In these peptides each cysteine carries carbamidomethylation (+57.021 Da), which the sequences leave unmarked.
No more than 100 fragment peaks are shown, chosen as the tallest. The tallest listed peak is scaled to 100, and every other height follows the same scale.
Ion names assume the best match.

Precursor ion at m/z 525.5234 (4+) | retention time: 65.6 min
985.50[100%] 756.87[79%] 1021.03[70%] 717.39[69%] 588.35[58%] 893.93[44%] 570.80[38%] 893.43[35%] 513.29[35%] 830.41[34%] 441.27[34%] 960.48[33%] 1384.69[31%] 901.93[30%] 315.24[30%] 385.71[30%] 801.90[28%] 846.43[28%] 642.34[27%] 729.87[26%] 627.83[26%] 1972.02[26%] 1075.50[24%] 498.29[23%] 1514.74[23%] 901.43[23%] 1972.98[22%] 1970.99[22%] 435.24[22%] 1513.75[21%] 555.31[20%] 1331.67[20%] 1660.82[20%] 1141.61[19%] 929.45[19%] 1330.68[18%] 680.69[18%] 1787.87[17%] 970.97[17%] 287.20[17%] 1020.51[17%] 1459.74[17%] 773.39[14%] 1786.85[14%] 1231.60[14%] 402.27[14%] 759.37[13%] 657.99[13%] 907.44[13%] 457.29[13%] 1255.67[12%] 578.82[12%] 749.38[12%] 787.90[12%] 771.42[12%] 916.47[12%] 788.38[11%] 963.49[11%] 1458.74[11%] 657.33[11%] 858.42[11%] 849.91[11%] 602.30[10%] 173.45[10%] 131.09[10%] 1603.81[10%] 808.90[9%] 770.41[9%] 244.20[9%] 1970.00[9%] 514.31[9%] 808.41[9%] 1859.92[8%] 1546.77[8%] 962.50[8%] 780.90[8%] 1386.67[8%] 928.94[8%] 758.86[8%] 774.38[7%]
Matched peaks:
mz,ion
131.09,z1+
287.20,z2+
441.27,z4+
498.29,z5+
555.31,z6+
642.34,z7+
770.41,z8+
385.71,z8++
435.24,z9++
513.29,z10++
570.80,z11++
627.83,z12++
756.87,z14++
849.91,z15++
893.43,z16++
928.94,z17++
244.20,c2+
315.24,c3+
402.27,c4+
588.35,c5+
717.39,c6+
846.43,c7+
960.48,c8+
1075.50,c9+
1231.60,c10+
1330.68,c11+
1458.74,c12+
729.87,c12++
773.39,c13++
801.90,c14++
830.41,c15++
907.44,c17++
1970.00,c18+
985.50,c18++
657.33,c18+++
771.42,z8+H+
1141.61,z11+H+
1384.69,z13+H+
1513.75,z14+H+
1786.85,z16+H+
893.93,z16++ iso1
1331.67,c11+ iso1
1459.74,c12+ iso1
Sequence: ILASWEENDRVQSGGGPRK (0.99)
Elemental formula: C89H143N29O30
Theoretical neutral mass: 2098.0556 Da
Mass error: +4.2 ppm
Intensity explained: 67%
Bonds covered: 16 of 18
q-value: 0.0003
Residues whose order the peaks leave open: G16-P17

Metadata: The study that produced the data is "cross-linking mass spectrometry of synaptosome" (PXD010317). The analysed material came from Mus musculus. Sample details: run type: fraction series; strain: C57BL/6; material: cerebellum; extract: synaptosome fraction; treatment: DSSO cross-linking; fraction: SCX fraction 19. The proteins underwent trypsin digestion. The instrument was LTQ Orbitrap Elite, and the fragmentation method was ETD.